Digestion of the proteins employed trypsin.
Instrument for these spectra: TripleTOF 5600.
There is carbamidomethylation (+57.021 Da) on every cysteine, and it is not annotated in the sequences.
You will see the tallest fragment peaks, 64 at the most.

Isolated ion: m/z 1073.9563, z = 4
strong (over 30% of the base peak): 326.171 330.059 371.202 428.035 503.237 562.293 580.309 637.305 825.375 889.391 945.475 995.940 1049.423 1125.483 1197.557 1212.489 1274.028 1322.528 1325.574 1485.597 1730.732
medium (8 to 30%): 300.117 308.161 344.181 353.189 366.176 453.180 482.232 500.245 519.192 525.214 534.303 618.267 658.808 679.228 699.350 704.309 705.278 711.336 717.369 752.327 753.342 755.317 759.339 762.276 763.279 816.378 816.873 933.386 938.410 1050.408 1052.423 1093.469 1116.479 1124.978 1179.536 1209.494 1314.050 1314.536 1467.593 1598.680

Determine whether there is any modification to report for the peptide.
No.

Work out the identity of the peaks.
b3-H2O (326.171), b3 (344.181), y3-H2O (353.189), internal HID (366.176), y3 (371.202), y4-H2O (482.232), y4 (500.245), internal HHID (503.237), internal HDHE (519.192), y8++ (525.214), b5-H2O (562.293), b5 (580.309), y5 (637.305), b11-H2O++ (658.808), b6-H2O (699.350), b12++ (711.336), b6 (717.369), y6 (752.327), b13-H2O++ (759.339), b14-H2O++ (816.378), b14-NH3++ (816.873), b14++ (825.375), y7 (889.391), b16++ (938.410), b8 (945.475), b17++ (995.940), y8 (1049.423), b20-NH3++ (1116.479), b20++ (1124.978), b20++ M+1 (1125.483), b10-H2O (1179.536), b10 (1197.557), y19++ (1209.494), y9 (1212.489), y20++ (1274.028), y21++ (1322.528), y10 (1325.574), y11-H2O (1467.593), y11 (1485.597), y12 (1598.680)

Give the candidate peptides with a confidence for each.
ELTVHHIDHDHSNNPEDGSNWEMLCLYCHDHEHSK (0.99)

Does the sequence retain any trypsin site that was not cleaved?
There are none.

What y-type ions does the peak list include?
y3, y4, y5, y6, y7, y8, y9, y10, y11, y12, y19, y20 and y21.

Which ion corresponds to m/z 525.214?
The annotation at m/z 525.214 is y8++, which stands for the last 8 residues (CHDHEHSK), charge 2+.

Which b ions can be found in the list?
b3, b5, b6, b8, b10, b12, b14, b16, b17 and b20.